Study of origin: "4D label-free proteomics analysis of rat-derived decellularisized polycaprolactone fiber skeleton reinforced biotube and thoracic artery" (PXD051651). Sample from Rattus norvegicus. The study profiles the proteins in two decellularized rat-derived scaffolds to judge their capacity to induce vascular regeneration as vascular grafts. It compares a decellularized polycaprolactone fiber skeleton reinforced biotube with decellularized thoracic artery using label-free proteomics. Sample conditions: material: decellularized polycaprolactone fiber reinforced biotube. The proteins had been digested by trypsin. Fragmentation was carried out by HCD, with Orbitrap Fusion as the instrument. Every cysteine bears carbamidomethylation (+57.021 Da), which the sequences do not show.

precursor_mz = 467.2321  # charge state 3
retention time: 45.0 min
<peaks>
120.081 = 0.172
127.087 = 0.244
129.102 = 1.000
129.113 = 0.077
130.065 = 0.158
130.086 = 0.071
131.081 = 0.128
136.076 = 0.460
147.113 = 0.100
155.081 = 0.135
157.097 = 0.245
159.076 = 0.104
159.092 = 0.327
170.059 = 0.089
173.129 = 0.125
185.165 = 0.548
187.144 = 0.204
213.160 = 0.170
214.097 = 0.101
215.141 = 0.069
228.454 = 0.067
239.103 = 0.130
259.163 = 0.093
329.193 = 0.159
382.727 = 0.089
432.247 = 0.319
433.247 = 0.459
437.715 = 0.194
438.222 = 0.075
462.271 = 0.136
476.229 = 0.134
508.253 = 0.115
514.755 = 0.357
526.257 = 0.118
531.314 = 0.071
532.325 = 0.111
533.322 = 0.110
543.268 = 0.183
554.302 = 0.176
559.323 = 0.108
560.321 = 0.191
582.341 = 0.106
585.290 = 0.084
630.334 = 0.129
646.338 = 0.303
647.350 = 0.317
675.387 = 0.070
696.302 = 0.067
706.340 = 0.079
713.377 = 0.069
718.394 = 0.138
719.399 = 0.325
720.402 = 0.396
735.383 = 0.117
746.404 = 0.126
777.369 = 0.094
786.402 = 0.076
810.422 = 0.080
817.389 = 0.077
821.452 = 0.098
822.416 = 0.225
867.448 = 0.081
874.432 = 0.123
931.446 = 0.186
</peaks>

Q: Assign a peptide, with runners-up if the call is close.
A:
- GVSAGPGPMGLM(ox)GPR - confident

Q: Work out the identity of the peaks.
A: [(329.193, "y3"), (476.229, "y4"), (646.338, "y6"), (777.369, "y7"), (874.432, "y8"), (437.715, "y8^2"), (931.446, "y9"), (514.755, "y10^2"), (543.268, "y11^2"), (157.097, "b2"), (526.257, "b7"), (713.377, "y7-64"), (867.448, "y9-64"), (508.253, "b7-18"), (129.102, "a2"), (129.113, "imm. R")]

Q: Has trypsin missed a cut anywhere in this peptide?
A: Zero missed sites.

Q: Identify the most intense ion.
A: The signal at m/z 129.102 corresponds to a2, namely the first 2 residues (GV), charge 1+, minus CO.

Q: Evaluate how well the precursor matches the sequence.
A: Using the theoretical m/z of 467.2322, one obtains an error of -0.2 ppm.